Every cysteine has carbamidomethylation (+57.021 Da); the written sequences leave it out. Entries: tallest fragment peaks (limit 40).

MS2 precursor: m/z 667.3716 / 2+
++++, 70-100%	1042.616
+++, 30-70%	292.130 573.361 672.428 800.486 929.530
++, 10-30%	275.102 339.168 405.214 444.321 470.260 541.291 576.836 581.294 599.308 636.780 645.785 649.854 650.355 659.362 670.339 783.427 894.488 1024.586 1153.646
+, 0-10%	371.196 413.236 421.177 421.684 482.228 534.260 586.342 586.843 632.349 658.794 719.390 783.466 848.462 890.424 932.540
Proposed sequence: YQLEQVEIALK [fair, 70%]; YQLEQVELALK [speculative, 30%]
I/L variants: identical fragment masses.
Labelled peaks for the first candidate: 444.321 -> y(4); 573.361 -> y(5); 672.428 -> y(6); 800.486 -> y(7); 929.530 -> y(8); 1042.616 -> y(9); 292.130 -> b(2); 405.214 -> b(3); 534.260 -> b(4); 890.424 -> b(7); 783.466 -> y(7)-NH3; 1024.586 -> y(9)-H2O; 1153.646 -> y(10)-NH3; 576.836 -> y(10)-H2O++; 275.102 -> b(2)-NH3; 470.260 -> internal LEQV

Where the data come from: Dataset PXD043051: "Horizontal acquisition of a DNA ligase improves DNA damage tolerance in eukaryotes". Source organism: Adineta vaga. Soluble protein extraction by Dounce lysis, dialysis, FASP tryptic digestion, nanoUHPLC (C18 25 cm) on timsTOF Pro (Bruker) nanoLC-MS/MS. Conditions of this sample: material: whole animal soluble protein extract. Proteins were subjected to digestion with trypsin. The peptides were measured on timsTOF Pro.